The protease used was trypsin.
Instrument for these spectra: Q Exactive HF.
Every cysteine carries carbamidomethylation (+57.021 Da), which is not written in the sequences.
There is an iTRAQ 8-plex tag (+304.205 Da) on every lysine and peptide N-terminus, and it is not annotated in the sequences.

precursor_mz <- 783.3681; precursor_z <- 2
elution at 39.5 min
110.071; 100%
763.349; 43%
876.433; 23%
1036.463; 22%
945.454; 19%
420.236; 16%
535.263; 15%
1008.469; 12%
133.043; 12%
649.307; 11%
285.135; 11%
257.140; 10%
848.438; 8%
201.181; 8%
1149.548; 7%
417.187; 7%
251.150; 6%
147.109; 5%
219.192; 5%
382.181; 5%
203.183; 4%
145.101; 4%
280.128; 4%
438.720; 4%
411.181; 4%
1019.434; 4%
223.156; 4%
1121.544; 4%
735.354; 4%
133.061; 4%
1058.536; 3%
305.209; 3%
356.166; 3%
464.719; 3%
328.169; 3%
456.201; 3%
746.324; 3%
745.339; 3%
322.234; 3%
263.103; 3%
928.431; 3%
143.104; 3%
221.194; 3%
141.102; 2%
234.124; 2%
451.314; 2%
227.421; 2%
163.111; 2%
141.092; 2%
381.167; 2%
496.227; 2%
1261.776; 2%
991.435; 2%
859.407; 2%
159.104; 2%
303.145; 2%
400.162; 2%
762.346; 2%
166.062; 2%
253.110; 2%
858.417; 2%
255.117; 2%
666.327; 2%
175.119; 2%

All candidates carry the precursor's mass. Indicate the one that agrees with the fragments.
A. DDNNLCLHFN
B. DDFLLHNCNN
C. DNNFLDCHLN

DDNNLCLHFN, labeled A.

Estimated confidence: secure
Labelled peaks:
- y1, 133.061
- y2, 280.128
- y3, 417.187
- b1, 420.236
- b2, 535.263
- b3, 649.307
- b4, 763.349
- b5, 876.433
- b6, 1036.463
- b7, 1149.548
- y2-NH3, 263.103
- y3-NH3, 400.162
- b4-H2O, 745.339
- b4-NH3, 746.324
- b5-H2O, 858.417
- b5-NH3, 859.407
- b6-NH3, 1019.434
- a4, 735.354
- a5, 848.438
- a6, 1008.469
- int. LH-CO, 223.156
- int. LH, 251.150
- int. HF-CO, 257.140
- int. HF, 285.135
- int. CLH, 411.181
- imm. H, 110.071
- imm. C(cam), 133.043
- tag ion, 305.209